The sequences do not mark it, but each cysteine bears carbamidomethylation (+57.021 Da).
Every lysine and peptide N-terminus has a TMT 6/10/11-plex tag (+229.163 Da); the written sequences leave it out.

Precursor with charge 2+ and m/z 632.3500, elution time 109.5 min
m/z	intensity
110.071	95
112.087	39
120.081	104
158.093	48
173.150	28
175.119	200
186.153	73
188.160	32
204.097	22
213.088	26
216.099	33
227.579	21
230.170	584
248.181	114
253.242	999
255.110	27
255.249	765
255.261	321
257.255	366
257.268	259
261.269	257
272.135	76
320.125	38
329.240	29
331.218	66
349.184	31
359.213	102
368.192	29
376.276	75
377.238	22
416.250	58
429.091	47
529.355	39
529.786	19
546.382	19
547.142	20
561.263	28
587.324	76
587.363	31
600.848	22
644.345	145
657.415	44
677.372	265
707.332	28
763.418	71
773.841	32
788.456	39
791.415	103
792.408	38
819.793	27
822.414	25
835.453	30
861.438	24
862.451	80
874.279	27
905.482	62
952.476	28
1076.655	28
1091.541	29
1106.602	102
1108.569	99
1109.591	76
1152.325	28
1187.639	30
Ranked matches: {"EIDGFALNR": 0.99}
Mods: only the fixed ones | Calculated monoisotopic mass: 1262.6822 Da | Error: +2.6 ppm | Cleavages seen: 7 of 8 | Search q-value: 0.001 | Protein: Crystallin, lambda 1 (A0A3Q2D7C1)
Peak labels:
110.071	95	?
112.087	39	R-NH3 immonium
120.081	104	F immonium
158.093	48	y1-NH3
173.150	28	?
175.119	200	y1
186.153	73	?
188.160	32	?
204.097	22	?
213.088	26	?
216.099	33	?
227.579	21	?
230.170	584	tag ion
248.181	114	?
253.242	999	?
255.110	27	?
255.249	765	?
255.261	321	?
257.255	366	?
257.268	259	?
261.269	257	?
272.135	76	y2-NH3
320.125	38	DGF internal
329.240	29	?
331.218	66	a1
349.184	31	?
359.213	102	b1
368.192	29	?
376.276	75	?
377.238	22	?
416.250	58	?
429.091	47	?
529.355	39	?
529.786	19	?
546.382	19	?
547.142	20	?
561.263	28	?
587.324	76	b3
587.363	31	?
600.848	22	?
644.345	145	b4
657.415	44	?
677.372	265	y6
707.332	28	?
763.418	71	a5
773.841	32	?
788.456	39	?
791.415	103	b5
792.408	38	y7
819.793	27	?
822.414	25	?
835.453	30	?
861.438	24	?
862.451	80	b6
874.279	27	?
905.482	62	y8
952.476	28	?
1076.655	28	?
1091.541	29	?
1106.602	102	?
1108.569	99	?
1109.591	76	?
1152.325	28	?
1187.639	30	?

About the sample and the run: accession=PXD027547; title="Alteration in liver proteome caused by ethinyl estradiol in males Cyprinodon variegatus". Sample source (organism): Cyprinodon variegatus. Digestion enzyme: trypsin. Which instrument? LTQ Orbitrap Elite.